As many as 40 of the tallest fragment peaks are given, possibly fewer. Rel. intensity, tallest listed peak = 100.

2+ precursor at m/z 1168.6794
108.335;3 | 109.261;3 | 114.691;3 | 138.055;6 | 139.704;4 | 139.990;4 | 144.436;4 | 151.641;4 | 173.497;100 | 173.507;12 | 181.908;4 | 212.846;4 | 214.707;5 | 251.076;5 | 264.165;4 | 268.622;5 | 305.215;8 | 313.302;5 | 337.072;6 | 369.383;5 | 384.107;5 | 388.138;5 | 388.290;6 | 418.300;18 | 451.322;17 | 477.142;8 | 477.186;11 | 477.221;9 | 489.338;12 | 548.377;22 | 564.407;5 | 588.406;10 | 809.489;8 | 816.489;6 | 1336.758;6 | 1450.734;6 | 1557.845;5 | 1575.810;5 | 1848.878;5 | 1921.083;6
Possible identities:
1) (+304.21)-LAVNNIAGIEEVNMIK(+304.21) [99%]
PTMs: a TMTpro tag on the N-terminus and a TMTpro tag on K16; Formula: C91[13C]14H180N22[15N]4O30S; Intensity explained: 25%; Backbone bonds with an ion: 8 of 15; Protein match: Transcription factor BTF3 homolog 4 (Btf3l4, Q9CQH7); Position in protein: 46-61; Neutral mass: 2335.344 Da; Order not shown by the fragments: I6-A7, G8-V12, N13-M14
Annotated peaks:
418.30,b1
451.32,y1
489.34,b2
588.41,b3
809.49,y4
305.22,whole tag
816.49,b5
1336.76,y9
564.41,y2

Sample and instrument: organism=Mus musculus. Cleaved with trypsin. Which instrument and fragmentation? Orbitrap Fusion and HCD.